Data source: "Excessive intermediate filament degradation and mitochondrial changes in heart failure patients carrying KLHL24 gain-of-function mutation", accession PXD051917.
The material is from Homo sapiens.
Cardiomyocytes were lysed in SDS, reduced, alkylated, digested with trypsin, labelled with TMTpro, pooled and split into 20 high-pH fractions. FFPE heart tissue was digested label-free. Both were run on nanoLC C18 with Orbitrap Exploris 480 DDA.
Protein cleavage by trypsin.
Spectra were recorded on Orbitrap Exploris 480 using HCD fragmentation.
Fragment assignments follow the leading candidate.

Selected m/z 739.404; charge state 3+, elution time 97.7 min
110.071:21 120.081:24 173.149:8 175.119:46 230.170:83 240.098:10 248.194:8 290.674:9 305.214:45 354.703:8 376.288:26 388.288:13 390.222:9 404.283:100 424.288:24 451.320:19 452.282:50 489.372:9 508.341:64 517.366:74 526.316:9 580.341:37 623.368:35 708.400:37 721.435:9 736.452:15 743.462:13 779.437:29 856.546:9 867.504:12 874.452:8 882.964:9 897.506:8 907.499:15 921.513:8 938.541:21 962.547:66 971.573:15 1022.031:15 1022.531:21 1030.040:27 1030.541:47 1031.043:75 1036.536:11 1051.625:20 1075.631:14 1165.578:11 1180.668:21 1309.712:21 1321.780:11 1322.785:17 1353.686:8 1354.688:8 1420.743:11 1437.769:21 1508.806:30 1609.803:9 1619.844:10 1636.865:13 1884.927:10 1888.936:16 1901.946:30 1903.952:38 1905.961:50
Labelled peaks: b1 452.282, y1 175.119, whole tag 305.214, b3 708.400, b2 580.341, y10 1508.806, b4 779.437, a1 424.288, immonium F 120.081, y9 1437.769, y8 1309.712, y5 938.541, y7 1180.668, y6 1051.625, b5 907.499, y11 1636.865, y4 867.504, b7 1165.578, b6 1036.536, y9-NH3 1420.743, y11-NH3 1619.844, y6++ 526.316, y3-NH3 721.435, y12++ 882.964, y12-NH3++ 874.452, y5-NH3 921.513
ID: [+304.2071]-FQQAQEELAEMK[+304.2071]R
Assignment confidence: very strong, 99%
Molecular formula: C84[13C]14H160N22[15N]4O29S; Monoisotopic mass: 2215.1916 Da; Share of listed intensity explained: 35%; Stretches of unproven order: E10-K12